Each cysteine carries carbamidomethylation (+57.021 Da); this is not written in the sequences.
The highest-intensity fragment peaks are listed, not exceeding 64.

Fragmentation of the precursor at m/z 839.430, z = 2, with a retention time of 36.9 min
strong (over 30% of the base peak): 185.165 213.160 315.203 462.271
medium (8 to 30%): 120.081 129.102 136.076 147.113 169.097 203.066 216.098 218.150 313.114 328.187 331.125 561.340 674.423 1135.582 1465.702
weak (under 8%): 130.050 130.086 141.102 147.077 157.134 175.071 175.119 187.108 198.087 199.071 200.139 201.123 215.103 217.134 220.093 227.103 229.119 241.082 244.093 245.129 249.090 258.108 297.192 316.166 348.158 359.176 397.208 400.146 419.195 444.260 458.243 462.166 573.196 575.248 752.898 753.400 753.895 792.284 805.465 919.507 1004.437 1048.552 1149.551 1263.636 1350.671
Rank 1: LVDSQSENMIVFPAK
Estimated confidence: confident, 99%
Chemical formula: C74H120N18O24S | Calculated monoisotopic mass: 1676.8444 Da | Intensity explained: 85% | Protein: Thiol:disulfide interchange protein (dsbC, B6EMW9) | Location: 115-129 | Precursor neutral mass: 1676.845 Da | Residues the ladder does not order: L1-V2
Explained peaks:
120.081	imm(F)
129.102	y1-H2O+
130.086	y1-NH3+
141.102	internal PA-CO
147.113	y1+
169.097	internal PA
175.071	internal DS-CO
185.165	a2+
187.108	internal VD-CO
198.087	internal SQ-H2O
200.139	y2-H2O+
201.123	y2-NH3+
203.066	internal DS
213.160	b2+
215.103	internal VD
216.098	internal SQ
217.134	internal FP-CO
218.150	y2+
244.093	internal EN
245.129	internal FP
297.192	y3-H2O+
313.114	internal DSQ-H2O
315.203	y3+
316.166	internal FPA
328.187	b3+
331.125	internal DSQ
359.176	internal NMI
397.208	b4-H2O+
444.260	y4-H2O+
458.243	internal NMIV
462.166	internal SENM
462.271	y4+
561.340	y5+
674.423	y6+
805.465	y7+
919.507	y8+
1004.437	b9+
1048.552	y9+
1135.582	y10+
1263.636	y11+
1350.671	y12+
1465.702	y13+

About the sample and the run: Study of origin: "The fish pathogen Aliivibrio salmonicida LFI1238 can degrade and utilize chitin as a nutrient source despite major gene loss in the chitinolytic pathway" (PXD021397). The sample material stems from Aliivibrio salmonicida LFI1238. Recorded for this sample: strain: LFI1238; medium: minimal medium with 1% beta-chitin as sole carbon source; time: mid-exponential phase. Enzyme: trypsin. Acquisition: HCD on Q Exactive.